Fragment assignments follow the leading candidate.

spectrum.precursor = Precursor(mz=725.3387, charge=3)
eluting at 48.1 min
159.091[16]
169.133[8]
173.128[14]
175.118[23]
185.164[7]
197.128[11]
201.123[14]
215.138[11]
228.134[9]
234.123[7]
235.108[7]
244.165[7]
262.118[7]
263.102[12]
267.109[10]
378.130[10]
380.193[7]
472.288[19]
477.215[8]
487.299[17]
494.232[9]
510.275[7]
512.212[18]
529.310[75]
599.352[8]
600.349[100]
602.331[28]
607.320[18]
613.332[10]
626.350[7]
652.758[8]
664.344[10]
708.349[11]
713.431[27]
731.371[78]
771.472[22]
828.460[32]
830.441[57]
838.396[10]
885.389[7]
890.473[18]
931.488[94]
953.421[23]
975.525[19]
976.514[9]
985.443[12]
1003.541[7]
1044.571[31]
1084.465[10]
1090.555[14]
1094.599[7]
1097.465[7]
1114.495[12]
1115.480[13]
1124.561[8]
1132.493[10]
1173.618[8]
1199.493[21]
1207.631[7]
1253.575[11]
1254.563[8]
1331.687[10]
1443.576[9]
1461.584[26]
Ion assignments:
- y1, 175.118
- y4, 472.288
- y5, 529.310
- y6, 600.349
- y7, 713.431
- y8, 828.460
- y9, 975.525
- y10, 1090.555
- b2, 267.109
- b3, 380.193
- b4, 494.232
- b5, 607.320
- b6, 664.344
- b7, 838.396
- b8, 953.421
- b8++, 477.215
- b9, 1084.465
- b10, 1199.493
- b12, 1461.584
- y4-NH3++, 228.134
- b12-H2O, 1443.576
- int. SI-CO, 173.128
- int. SI, 201.123
- int. DF-CO, 235.108
- int. DF, 263.102
- int. DFD, 378.130
Candidate sequences:
1) EHINLGC(+71.04)DMDFDIAGPSIR	fairly high, 90%
Chemical formula: C92H144N26O31S2
Theoretical neutral mass: 2172.9932 Da
Error: +0.5 ppm
Share of listed intensity explained: 46%
Cleavages seen: 15 of 18
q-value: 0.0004

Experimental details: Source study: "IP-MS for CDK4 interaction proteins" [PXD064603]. The sample was taken from Homo sapiens. Flag immunoprecipitation-mass spectrometry was used to find proteins that interact with CDK4, seeking deubiquitinases that control CDK4 stability. HEK-293T cells were transfected with Flag-tagged CDK4 or an empty Flag vector and the anti-Flag pull-downs were compared. Recorded for this sample: strain: HEK-293T; material: cells; genotype: Flag-CDK4 overexpression; treatment: anti-Flag immunoprecipitation; time: 48 h after transfection; extract: Flag M2-agarose pull-down, SDS-PAGE. Proteins were subjected to digestion with trypsin. Acquisition details: instrument Orbitrap Fusion Lumos, fragmentation HCD.